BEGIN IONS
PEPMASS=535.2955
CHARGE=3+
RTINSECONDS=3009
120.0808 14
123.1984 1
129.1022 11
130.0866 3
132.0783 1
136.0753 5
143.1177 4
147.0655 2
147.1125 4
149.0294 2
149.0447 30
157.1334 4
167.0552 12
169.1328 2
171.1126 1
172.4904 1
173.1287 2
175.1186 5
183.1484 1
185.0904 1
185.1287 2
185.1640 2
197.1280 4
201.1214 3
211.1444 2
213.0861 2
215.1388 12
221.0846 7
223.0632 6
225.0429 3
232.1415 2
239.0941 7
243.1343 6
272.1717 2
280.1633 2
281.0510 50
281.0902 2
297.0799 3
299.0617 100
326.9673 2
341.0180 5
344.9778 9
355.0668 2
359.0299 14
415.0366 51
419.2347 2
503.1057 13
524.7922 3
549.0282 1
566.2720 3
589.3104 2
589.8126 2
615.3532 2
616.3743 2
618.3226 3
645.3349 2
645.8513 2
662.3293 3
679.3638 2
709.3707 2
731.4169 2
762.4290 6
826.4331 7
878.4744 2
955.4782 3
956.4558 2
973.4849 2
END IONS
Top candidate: EIALEGLFLKEEGR
Probability correct: 0.90
Formula: C72H118N18O23; Error: +1.8 ppm; Matched intensity: 11%; Cleavages seen: 9 of 13; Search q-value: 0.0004; Neutral mass: 1602.865 Da; Order taken from the database: E1-I2, G6-L7, K10-E12
Assignments: 120.08 (imm(F)) | 175.12 (y1) | 215.14 (a2) | 232.14 (y2) | 243.13 (b2) | 524.79 (y9^2) | 589.31 (y10^2) | 589.81 (y10^2+i) | 618.32 (y5) | 645.85 (y11^2) | 731.42 (y6) | 878.47 (y7)
Probable second peptide in the scan: LEFLM[Oxidation]FPR (2+), giving 272.17 (y2) | 566.27 (y4) | 679.36 (y5) | 826.43 (y6) | 955.48 (y7)

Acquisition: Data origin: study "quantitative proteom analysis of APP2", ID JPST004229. Sample organism: Arabidopsis thaliana. enzyme=trypsin. Peptides were fragmented with HCD and the spectra were recorded on Orbitrap Exploris 480.